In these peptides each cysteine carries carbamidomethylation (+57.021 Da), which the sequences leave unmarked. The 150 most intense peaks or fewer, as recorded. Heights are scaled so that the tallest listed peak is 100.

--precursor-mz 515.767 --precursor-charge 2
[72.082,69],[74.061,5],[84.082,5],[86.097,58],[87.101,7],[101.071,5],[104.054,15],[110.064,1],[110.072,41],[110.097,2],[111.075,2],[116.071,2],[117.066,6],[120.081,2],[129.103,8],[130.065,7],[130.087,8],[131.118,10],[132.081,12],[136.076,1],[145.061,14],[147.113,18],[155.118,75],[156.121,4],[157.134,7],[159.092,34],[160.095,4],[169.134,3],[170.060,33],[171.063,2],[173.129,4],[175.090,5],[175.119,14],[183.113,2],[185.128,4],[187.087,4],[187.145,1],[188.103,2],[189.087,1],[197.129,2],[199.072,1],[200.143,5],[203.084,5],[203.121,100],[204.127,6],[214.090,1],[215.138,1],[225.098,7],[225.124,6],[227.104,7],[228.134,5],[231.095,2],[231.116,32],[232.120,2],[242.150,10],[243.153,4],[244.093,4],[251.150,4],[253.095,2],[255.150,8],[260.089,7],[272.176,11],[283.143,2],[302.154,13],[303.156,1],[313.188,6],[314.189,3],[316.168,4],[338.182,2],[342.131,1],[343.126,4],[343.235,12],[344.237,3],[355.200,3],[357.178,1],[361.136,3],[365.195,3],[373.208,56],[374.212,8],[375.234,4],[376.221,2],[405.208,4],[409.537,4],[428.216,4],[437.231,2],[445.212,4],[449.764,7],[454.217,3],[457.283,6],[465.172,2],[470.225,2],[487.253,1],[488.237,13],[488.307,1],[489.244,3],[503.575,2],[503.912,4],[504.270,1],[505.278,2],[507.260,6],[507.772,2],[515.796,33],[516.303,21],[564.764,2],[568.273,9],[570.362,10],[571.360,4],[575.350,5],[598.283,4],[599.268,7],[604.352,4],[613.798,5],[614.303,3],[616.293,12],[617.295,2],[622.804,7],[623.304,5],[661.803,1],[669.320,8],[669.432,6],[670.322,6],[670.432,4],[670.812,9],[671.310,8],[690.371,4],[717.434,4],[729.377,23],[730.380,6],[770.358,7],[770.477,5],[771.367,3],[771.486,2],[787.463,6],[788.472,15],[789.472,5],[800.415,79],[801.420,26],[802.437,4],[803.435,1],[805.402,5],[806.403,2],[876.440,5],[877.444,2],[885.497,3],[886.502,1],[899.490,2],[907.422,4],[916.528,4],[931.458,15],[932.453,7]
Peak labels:
147.113 y1 +K
373.208 y3 +PE
488.237 y4 +D
616.293 y5 +Q
729.377 y6 +L
365.195 y6^2
800.415 y7 +A
931.458 y8 +M
231.116 b2 +VM
302.154 b3 +A
129.103 y1-H2O
130.087 y1-NH3
355.200 y3-H2O
470.225 y4-H2O
598.283 y5-H2O
599.268 y5-NH3
203.121 a2
157.134 internal-AL-CO
175.090 internal-MA-CO
185.128 internal-AL
203.084 internal-MA
227.104 internal-PE
242.150 internal-LQ
244.093 internal-QD
313.188 internal-ALQ
316.168 internal-MAL
342.131 internal-DPE
357.178 internal-LQD
428.216 internal-ALQD
72.082 immonium V
84.082 immonium K-NH3
86.097 immonium L/I
101.071 immonium Q
104.054 immonium M
87.101 immonium L/I+i
204.127 a2+i
232.120 b2+i
243.153 internal-LQ+i
303.156 b3+i
374.212 y3+i
489.244 y4+i
617.295 y5+i
730.380 y6+i
801.420 y7+i
802.437 y7+2i
803.435 y7+3i
932.453 y8+i
Peptide matches: {"VMALQDPEK": "confident, 99%"}
Modifications: none
Formula: C44H75N11O15S
Monoisotopic mass: 1029.5165 Da
Cleavages seen: 7 of 8
Measured neutral mass: 1029.519 Da

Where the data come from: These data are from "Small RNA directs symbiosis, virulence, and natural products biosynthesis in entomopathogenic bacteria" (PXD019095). Origin (species): Photorhabdus laumondii. Peptides were generated by digestion with trypsin. Acquisition was done on Q Exactive.